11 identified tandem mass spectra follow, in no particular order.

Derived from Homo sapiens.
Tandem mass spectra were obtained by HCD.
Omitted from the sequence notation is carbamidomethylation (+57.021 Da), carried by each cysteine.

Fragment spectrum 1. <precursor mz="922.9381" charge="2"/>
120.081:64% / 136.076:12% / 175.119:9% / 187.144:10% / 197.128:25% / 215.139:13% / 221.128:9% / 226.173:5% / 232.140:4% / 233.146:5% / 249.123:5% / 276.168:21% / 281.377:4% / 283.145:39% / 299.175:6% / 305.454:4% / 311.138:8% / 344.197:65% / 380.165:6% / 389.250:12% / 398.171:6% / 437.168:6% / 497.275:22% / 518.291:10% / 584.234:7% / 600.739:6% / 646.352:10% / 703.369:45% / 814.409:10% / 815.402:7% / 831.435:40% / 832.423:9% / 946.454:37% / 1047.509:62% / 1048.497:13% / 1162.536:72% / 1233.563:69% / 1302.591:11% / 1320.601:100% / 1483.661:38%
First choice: LTFYSADTDQGQELTR
Reliability: 0.99
Molecular formula: C79H121N21O30
Precursor mass error: +1.5 ppm
Assigned peaks: y12 (1320.601), y10 (1162.536), y11 (1233.563), b3-H2O (344.197), imm F (120.081), y9 (1047.509), y6 (703.369), y7 (831.435), FY-CO internal (283.145), y13 (1483.661), y8 (946.454), b2-H2O (197.128), y2 (276.168), b2 (215.139), imm Y (136.076), y3 (389.250), y12-H2O (1302.591), y4 (518.291), y7-NH3 (814.409), a2 (187.144), y5 (646.352), TF-CO internal (221.128), y1 (175.119), FY internal (311.138), YSAD internal (437.168), FYS internal (398.171), TF internal (249.123)

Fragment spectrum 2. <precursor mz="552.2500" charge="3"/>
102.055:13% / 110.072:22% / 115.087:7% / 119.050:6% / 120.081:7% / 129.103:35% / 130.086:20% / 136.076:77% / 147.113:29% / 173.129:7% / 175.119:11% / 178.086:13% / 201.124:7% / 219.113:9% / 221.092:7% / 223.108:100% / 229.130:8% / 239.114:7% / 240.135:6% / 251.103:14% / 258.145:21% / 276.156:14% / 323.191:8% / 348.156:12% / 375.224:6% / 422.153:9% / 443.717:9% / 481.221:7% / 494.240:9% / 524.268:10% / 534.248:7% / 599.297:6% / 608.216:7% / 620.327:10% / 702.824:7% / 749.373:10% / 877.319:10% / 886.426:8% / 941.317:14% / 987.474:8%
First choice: YSCQVMHEGSTVEK
Reliability: 0.90
Molecular formula: C68H107N19O25S2
Precursor mass error: +9.3 ppm
Assigned peaks: a2 (223.108), imm Y (136.076), y1-H2O (129.103), y1 (147.113), imm H (110.072), y2-H2O (258.145), y1-NH3 (130.086), b2 (251.103), y2 (276.156), imm E (102.055), y6 (620.327), y7 (749.373), y8²⁺ (443.717), y8 (886.426), y12²⁺ (702.824), TV-CO internal (173.129), TV internal (201.124), y3 (375.224)

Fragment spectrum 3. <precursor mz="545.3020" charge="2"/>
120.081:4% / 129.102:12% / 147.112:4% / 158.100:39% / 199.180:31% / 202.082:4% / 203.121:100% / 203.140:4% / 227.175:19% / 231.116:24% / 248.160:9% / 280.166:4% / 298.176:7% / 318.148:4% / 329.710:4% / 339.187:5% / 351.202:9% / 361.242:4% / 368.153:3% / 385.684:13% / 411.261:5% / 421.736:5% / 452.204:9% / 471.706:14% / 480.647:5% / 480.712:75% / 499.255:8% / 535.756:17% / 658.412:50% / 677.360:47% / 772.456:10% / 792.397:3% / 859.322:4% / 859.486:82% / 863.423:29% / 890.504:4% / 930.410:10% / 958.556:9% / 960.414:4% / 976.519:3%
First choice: MVSNPSLITK
Reliability: 0.99
Molecular formula: C47H84N12O15S
Precursor mass error: -0.5 ppm
Assigned peaks: a2 (203.121), y8 (859.486), y6 (658.412), LI-CO internal (199.180), b2 (231.116), LI internal (227.175), y1-H2O (129.102), y7 (772.456), y9 (958.556), y2 (248.160), PSL internal (298.176), y8-NH3²⁺ (421.736), PSLI internal (411.261), y1 (147.112), PSL-H2O internal (280.166), SN internal (202.082), y6²⁺ (329.710), b3 (318.148), y3 (361.242)

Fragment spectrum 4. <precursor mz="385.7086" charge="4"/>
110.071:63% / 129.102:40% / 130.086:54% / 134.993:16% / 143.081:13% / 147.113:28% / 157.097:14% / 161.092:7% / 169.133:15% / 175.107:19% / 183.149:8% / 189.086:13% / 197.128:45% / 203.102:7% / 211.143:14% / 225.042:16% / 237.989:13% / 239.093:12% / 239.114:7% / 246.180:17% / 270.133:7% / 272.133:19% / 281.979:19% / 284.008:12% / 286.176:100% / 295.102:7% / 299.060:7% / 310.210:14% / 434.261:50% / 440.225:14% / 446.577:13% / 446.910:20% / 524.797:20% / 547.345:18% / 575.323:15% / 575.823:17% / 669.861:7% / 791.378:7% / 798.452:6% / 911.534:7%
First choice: TTSTTHINHISTVK
Reliability: 0.99
Molecular formula: C65H110N20O23
Precursor mass error: +0.0 ppm
Assigned peaks: imm H (110.071), y1-NH3 (130.086), y4 (434.261), y1-H2O (129.102), y1 (147.113), y9²⁺ (524.797), y12³⁺ 13C (446.910), a2 (175.107), y5 (547.345), y2 (246.180), y10²⁺ 13C (575.823), y10²⁺ (575.323), y12³⁺ (446.577), b2 (203.102), y8 (911.534), y7 (798.452)

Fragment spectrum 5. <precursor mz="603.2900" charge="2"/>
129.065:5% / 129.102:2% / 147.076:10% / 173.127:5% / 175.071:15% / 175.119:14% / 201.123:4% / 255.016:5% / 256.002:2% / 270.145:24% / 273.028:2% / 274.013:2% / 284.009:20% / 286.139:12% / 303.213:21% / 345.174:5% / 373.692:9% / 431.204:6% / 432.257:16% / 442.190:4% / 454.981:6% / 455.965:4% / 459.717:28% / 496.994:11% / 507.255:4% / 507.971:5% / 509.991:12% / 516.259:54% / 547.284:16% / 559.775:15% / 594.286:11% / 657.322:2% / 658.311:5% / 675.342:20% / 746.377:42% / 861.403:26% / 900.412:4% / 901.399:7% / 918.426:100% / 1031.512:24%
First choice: SSLGDAQDEKR
Reliability: 0.99
Molecular formula: C47H80N16O21
Precursor mass error: -2.4 ppm
Assigned peaks: y8 (918.426), y9²⁺ (516.259), y6 (746.377), y8²⁺ (459.717), y7 (861.403), b3-H2O (270.145), y9 (1031.512), y2 (303.213), y5 (675.342), y4 (547.284), y3 (432.257), b2 (175.071), y10²⁺ (559.775), y1 (175.119), LGD internal (286.139), prec-H2O²⁺ (594.286), a2 (147.076), y6²⁺ (373.692), y8-NH3 (901.399), y7²⁺ (431.204), SL-CO internal (173.127), b4 (345.174), y5-NH3 (658.311), b5-H2O (442.190), y8-H2O (900.412), y9-H2O²⁺ (507.255), SL internal (201.123)

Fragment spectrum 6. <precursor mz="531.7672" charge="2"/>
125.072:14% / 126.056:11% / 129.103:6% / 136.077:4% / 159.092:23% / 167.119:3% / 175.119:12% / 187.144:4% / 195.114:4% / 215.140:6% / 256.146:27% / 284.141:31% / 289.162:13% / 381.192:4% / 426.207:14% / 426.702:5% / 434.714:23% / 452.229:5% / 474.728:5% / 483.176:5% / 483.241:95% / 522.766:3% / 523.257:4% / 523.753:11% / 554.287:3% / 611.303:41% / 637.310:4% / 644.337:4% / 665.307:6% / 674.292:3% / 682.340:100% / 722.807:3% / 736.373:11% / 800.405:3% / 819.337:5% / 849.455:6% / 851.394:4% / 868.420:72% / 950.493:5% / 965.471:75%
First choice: PPWAGQHNR
Reliability: 0.99
Molecular formula: C47H67N17O12
Precursor mass error: +4.1 ppm
Assigned peaks: y6 (682.340), y8²⁺ (483.241), y8 (965.471), y7 (868.420), y5 (611.303), PW internal (284.141), PW-CO internal (256.146), imm W (159.092), y7²⁺ (434.714), y2 (289.162), y1 (175.119), y6-NH3 (665.307), y8-NH3²⁺ (474.728), b4 (452.229), b6 (637.310), b3 (381.192), b2 (195.114), prec-NH3²⁺ (523.257), y7-NH3 (851.394), y4 (554.287), prec-H2O²⁺ (522.766), a2 (167.119)

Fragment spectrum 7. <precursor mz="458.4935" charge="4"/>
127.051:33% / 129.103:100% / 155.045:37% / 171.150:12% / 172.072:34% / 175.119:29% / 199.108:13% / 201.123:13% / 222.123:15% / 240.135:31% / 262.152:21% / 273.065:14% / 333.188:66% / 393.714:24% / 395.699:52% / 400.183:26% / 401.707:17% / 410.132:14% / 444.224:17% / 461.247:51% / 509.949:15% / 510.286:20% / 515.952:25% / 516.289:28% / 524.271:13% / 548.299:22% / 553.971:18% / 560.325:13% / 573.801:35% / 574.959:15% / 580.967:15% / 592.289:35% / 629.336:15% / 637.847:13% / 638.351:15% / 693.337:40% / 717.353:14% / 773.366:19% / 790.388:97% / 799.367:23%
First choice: GNNGTIKVEKPTMQASR
Reliability: 0.99
Molecular formula: C75H131N25O26S
Precursor mass error: +1.7 ppm
Assigned peaks: y7 (790.388), y3 (333.188), y7²⁺ (395.699), y4 (461.247), y6 (693.337), b2-NH3 (155.045), y10²⁺ (573.801), y5 (592.289), b2 (172.072), y1 (175.119), y14³⁺ 13C (516.289), y14³⁺ (515.952), y2 (262.152), y7-NH3 (773.366), y15³⁺ (553.971), y4-NH3 (444.224), y11²⁺ 13C (638.351), y11-NH3²⁺ (629.336), y4-H2O²⁺ (222.123), y11²⁺ (637.847), y9²⁺ (524.271), PT internal (199.108)

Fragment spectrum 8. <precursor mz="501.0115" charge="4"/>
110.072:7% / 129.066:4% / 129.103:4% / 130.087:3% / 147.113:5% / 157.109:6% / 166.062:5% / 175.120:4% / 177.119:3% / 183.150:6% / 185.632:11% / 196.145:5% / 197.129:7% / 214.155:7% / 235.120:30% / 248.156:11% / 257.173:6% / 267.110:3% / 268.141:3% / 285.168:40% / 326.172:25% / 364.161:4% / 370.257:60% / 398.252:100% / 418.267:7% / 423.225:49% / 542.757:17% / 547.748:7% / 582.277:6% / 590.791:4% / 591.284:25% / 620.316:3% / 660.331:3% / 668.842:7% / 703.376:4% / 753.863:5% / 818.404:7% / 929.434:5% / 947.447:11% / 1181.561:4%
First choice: RQIPPLDPHEN[Deamidated]GNNGTIK
Reliability: 0.95
Molecular formula: C85H137N27O29
Precursor mass error: +4.7 ppm
Assigned peaks: b3 (398.252), a3 (370.257), PPLD internal (423.225), b2 (285.168), PH internal (235.120), y11²⁺ (591.284), PLD internal (326.172), y10²⁺ (542.757), b4²⁺ (248.156), y9 (947.447), imm H (110.072), y8 (818.404), y4 (418.267), a2 (257.173), y11-H2O²⁺ (582.277), y1 (147.113), y14²⁺ (753.863), y9-H2O (929.434), y11 (1181.561), PHE internal (364.161), y1-H2O (129.103), y7 (703.376), y1-NH3 (130.087), HE internal (267.110), b2-NH3 (268.141)

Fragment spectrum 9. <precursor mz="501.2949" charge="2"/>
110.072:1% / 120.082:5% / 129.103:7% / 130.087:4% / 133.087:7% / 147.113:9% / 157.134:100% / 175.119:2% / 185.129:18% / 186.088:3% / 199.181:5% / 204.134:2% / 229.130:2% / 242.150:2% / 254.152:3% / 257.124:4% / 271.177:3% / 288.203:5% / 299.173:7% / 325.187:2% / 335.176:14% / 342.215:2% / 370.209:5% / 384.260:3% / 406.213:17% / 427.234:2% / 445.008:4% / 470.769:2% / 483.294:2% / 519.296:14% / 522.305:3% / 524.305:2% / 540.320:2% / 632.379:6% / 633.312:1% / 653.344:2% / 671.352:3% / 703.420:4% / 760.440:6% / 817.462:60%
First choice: AIGGALLAGMK
Reliability: 0.99
Molecular formula: C44H80N12O12S
Precursor mass error: +1.3 ppm
Assigned peaks: a2 (157.134), y9 (817.462), b2 (185.129), y4 (406.213), y5 (519.296), y3 (335.176), y1 (147.113), y1-H2O (129.103), b4 (299.173), y6 (632.379), y8 (760.440), b5 (370.209), y7 (703.420), y1-NH3 (130.087), a4 (271.177), GGA internal (186.088), b3 (242.150), b6 (483.294), a5 (342.215)

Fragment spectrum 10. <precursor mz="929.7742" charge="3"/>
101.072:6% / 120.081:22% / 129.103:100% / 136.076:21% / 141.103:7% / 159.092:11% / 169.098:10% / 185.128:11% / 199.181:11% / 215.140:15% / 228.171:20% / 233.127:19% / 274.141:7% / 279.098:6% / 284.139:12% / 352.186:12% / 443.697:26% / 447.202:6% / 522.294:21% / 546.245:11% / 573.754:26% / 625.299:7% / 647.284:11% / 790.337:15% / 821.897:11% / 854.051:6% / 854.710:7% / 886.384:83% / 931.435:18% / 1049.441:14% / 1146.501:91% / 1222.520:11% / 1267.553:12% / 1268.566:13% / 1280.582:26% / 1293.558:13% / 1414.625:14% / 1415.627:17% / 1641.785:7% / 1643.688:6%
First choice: VKPWYDEVKDYAFPYPQDCNPR
Reliability: 0.90
Molecular formula: C129H179N31O37S
Precursor mass error: +7.5 ppm
Assigned peaks: y9 (1146.501), y7 (886.384), y9²⁺ (573.754), y20²⁺ (1280.582), y7²⁺ (443.697), imm F (120.081), imm Y (136.076), b2 (228.171), PWYDEV internal (790.337), y8 (1049.441), y10 (1293.558), PW internal (284.139), y10²⁺ (647.284), imm W (159.092), y4 (546.245), b13 (1641.785), PWY internal (447.202), imm Q (101.072), YD internal (279.098), y20³⁺ (854.051)

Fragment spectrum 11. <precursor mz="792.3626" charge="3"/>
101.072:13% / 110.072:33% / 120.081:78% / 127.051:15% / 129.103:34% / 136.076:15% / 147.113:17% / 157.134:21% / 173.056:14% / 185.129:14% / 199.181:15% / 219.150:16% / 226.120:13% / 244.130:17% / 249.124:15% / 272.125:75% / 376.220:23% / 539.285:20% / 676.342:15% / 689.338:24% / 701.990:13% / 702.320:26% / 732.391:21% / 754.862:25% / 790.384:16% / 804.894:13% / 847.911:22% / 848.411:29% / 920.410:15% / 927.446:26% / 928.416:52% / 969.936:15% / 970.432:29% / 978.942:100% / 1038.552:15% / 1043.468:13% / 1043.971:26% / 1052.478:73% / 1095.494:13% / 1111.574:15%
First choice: GNVFSCSVM[Oxidation]HEALHNHYTQK
Reliability: 0.90
Molecular formula: C101H151N31O32S2
Precursor mass error: +3.2 ppm
Assigned peaks: imm F (120.081), y1-H2O (129.103), imm H (110.072), y16-H2O²⁺ (970.432), y7 (927.446), y17-H2O²⁺ (1043.971), y17³⁺ (702.320), y11²⁺ (689.338), y3 (376.220), y4 (539.285), y1 (147.113), y6 (790.384), y9 (1111.574), imm Y (136.076), y5 (676.342), imm Q (101.072)